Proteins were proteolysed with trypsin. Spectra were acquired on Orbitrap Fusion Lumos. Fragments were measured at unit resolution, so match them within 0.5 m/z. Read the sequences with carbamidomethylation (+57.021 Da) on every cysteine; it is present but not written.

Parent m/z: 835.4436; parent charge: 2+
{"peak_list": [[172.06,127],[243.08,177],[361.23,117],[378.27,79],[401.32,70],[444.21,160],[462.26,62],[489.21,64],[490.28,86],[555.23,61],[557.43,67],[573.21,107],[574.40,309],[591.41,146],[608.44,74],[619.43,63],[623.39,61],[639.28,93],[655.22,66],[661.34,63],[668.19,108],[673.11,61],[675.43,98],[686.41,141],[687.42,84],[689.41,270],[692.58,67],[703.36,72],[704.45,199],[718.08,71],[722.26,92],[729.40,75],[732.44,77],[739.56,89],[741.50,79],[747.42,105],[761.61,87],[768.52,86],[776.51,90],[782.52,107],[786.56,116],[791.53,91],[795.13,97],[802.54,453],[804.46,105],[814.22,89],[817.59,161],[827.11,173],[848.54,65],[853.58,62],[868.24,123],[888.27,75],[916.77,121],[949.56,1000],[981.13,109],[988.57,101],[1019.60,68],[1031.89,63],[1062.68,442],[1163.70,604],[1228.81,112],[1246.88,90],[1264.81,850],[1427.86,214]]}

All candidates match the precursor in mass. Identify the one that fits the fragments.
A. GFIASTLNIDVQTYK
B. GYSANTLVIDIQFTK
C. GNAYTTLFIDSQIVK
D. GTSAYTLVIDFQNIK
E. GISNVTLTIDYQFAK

C, that is, GNAYTTLFIDSQIVK.

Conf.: 0.99
Explained peaks: b(2) (172.06); b(3) (243.08); a(4) (378.27); b(5)-H2O (489.21); b(5)-NH3 (490.28); y(5)-NH3 (557.43); y(5) (574.40); b(6)-NH3 (591.41); b(6) (608.44); y(6) (689.41); b(7)-H2O (703.36); b(7)-NH3 (704.45); y(7) (802.54); y(8) (949.56); y(9) (1062.68); y(10) (1163.70); y(11) (1264.81); y(12) (1427.86)